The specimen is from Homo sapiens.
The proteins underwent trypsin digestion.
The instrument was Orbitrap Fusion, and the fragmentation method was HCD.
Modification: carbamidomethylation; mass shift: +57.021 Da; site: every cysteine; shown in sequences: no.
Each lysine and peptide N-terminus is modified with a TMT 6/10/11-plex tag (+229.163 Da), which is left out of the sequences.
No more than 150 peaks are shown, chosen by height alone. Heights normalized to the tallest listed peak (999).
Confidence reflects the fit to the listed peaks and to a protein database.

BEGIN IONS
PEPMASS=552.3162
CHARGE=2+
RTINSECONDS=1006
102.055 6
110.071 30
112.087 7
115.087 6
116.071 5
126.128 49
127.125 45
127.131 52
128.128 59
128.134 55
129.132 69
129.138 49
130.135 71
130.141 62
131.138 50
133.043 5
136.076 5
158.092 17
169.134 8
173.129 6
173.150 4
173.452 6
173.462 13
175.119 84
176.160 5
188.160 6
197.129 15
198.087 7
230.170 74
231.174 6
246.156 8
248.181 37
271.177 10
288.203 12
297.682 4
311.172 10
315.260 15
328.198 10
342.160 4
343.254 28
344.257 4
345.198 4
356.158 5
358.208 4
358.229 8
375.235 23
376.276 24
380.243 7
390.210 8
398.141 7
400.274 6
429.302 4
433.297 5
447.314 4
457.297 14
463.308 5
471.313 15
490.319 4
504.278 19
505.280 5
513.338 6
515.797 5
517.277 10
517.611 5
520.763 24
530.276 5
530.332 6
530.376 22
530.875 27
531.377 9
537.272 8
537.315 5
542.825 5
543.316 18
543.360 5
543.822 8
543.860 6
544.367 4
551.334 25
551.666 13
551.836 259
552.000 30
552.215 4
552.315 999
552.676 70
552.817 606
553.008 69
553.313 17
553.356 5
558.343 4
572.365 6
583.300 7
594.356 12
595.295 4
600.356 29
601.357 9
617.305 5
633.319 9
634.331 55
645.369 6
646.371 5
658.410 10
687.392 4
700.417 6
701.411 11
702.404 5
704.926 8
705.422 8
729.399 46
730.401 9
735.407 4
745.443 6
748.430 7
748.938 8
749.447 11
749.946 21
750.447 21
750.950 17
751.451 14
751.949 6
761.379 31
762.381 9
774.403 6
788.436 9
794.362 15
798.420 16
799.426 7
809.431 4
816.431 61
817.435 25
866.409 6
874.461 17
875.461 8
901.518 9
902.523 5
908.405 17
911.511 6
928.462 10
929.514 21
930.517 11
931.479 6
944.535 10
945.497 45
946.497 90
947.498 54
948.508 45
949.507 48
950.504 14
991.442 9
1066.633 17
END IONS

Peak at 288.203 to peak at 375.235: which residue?
The gap equals 87.032 and corresponds to serine (S), which has a residue mass of 87.032.

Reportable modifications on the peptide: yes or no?
The answer is no.

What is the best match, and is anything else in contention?
* IQEESLR (strong)
* LQEESLR (very weak)
The sequence fits with Ile and with Leu.

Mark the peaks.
{"552.315": "p++", "552.817": "p++ M+1", "175.119": "y1", "230.170": "whole tag", "130.135": "tag reporter", "129.132": "tag reporter", "130.141": "tag reporter", "816.431": "b5", "128.128": "tag reporter", "128.134": "tag reporter", "127.131": "tag reporter", "131.138": "tag reporter", "126.128": "tag reporter", "129.138": "tag reporter", "729.399": "b4", "127.125": "tag reporter", "761.379": "y6", "600.356": "b3", "343.254": "b1", "817.435": "b5 M+1", "375.235": "y3", "929.514": "b6", "504.278": "y4", "543.316": "p-H2O++", "158.092": "y1-NH3", "798.420": "b5-H2O", "471.313": "b2", "315.260": "a1", "288.203": "y2", "930.517": "b6 M+1", "271.177": "y2-NH3", "730.401": "b4 M+1", "788.436": "a5", "762.381": "y6 M+1", "901.518": "a6", "633.319": "y5", "601.357": "b3 M+1", "543.822": "p-H2O++ M+1", "112.087": "R-NH3 immonium", "799.426": "b5-H2O M+1", "231.174": "whole tag M+1", "572.365": "a3", "911.511": "b6-H2O", "102.055": "E immonium", "505.280": "y4 M+1", "902.523": "a6 M+1", "344.257": "b1 M+1", "358.208": "y3-NH3"}

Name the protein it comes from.
Eukaryotic translation initiation factor 3 subunit C-like protein (EIF3CL, B5ME19), residues 784 to 790 (shared; other genes: 3).

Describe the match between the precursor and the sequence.
That is an error of -0.6 ppm, since the calculated m/z is 552.3165.

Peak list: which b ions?
b1, b2, b3, b4, b5 and b6.